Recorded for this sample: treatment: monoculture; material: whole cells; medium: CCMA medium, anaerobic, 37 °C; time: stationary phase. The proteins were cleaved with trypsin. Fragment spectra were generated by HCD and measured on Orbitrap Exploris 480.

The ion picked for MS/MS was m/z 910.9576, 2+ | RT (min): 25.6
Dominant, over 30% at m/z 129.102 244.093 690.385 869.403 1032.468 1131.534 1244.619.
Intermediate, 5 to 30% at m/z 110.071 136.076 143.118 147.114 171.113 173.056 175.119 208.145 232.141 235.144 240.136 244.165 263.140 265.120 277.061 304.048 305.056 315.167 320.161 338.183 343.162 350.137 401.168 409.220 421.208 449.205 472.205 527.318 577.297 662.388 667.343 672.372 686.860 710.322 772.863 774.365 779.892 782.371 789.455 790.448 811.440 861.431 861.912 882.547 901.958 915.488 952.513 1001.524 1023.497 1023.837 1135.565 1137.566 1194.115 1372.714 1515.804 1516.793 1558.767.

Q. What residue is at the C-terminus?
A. Arginine, symbol R.

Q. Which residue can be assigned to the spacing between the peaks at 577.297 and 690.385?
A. The interval measures 113.088 and matches leucine or isoleucine (L/I), residue mass 113.084.

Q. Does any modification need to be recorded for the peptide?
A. No modifications to list.

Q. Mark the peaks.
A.
175.119,y1
338.183,y2
667.343,y5
782.371,y6
869.403,y7
1032.468,y8
1131.534,y9
1244.619,y10
1372.714,y11
686.860,y11(2+)
1558.767,y13
779.892,y13(2+)
861.431,y14(2+)
263.140,b2
320.161,b3
449.205,b4
577.297,b5
690.385,b6
789.455,b7
952.513,b8
672.372,b6-18
235.144,a2
421.208,a4
662.388,a6
901.958,precursor-18(2+)
315.167,int GEK
350.137,int YGE
136.076,immonium Y

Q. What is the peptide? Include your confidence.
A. {"VYGEKLVYSDSIEYR": 0.99}

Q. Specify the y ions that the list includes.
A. y1, y2, y5, y6, y7, y8, y9, y10, y11, y13 and y14.

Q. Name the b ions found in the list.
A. b2, b3, b4, b5, b6, b7 and b8.

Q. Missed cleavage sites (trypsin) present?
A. 1 in total, after K5.